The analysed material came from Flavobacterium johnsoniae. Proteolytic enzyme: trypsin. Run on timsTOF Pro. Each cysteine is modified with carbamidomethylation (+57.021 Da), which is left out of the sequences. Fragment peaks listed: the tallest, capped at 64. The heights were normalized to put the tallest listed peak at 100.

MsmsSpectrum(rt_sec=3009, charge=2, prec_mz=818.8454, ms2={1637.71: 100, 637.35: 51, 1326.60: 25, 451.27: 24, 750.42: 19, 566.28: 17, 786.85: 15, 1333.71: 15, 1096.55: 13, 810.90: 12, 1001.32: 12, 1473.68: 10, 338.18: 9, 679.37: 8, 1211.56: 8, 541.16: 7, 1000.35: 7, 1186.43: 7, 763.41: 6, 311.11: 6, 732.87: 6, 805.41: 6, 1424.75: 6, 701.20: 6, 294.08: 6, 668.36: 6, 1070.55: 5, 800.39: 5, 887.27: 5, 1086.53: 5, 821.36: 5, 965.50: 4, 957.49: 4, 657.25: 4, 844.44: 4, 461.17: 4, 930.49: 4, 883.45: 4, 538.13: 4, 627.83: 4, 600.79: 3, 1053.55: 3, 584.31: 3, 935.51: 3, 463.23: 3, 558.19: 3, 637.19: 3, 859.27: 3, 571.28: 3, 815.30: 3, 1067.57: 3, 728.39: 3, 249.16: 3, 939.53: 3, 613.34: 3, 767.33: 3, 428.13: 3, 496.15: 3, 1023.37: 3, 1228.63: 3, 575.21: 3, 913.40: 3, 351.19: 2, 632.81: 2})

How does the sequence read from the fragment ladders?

Converting the precursor at m/z 818.8454 (2+) to neutral mass gives 1635.676 Da.

Reading from the C-terminal end, the y series starts at water plus a proton (19.018):
y2 338.18: +319.16 = perhaps R + Y (order unknown)
y3 451.27: +113.09 = L/I
y4 637.35: +186.08 = W
y5 750.42: +113.07 = L/I
y? 1096.55: +346.13 = a gap of unknown composition
y? 1211.56: +115.01 = D
y? 1326.60: +115.04 = D
Delta mass, final y ion to intact peptide (MH+): 310.08 = perhaps M(+15.99) + Y (order unknown)

The b ladder begins at 1.007 (a proton) and is read from the N-terminus:
b2 311.11: +310.10 = perhaps M(+15.99) + Y (order unknown)
b4 541.16: +230.05 = a mass that would fit D + D
b5 701.20: +160.04 = C(+57.02)
b6 887.27: +186.07 = W
b7 1000.35: +113.08 = L/I
b8 1186.43: +186.08 = W
Last b -> MH+ - H2O (whole peptide): 432.24 = a gap of unknown composition

So far the sequence reads [310.10]DDCWLWL[319.16], with masses in place of the unread parts. L = Leu or Ile.

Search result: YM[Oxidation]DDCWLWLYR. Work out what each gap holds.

The gap of 310.10 is YM[Oxidation], calculated 310.099.
The gap of 319.16 is YR, calculated 319.164.
Calculated mass 1635.685 Da; observed 1635.676 Da.

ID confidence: 99%
Explained peaks: 311.11 b2, 338.18 y2, 451.27 y3, 463.23 internal WLY, 541.16 b4, 637.19 b5-CH4SO, 637.35 y4, 701.20 b5, 750.42 y5, 786.85 parent-CH4SO++, 859.27 a6, 887.27 b6, 1000.35 b7, 1096.55 y7, 1186.43 b8, 1211.56 y8, 1326.60 y9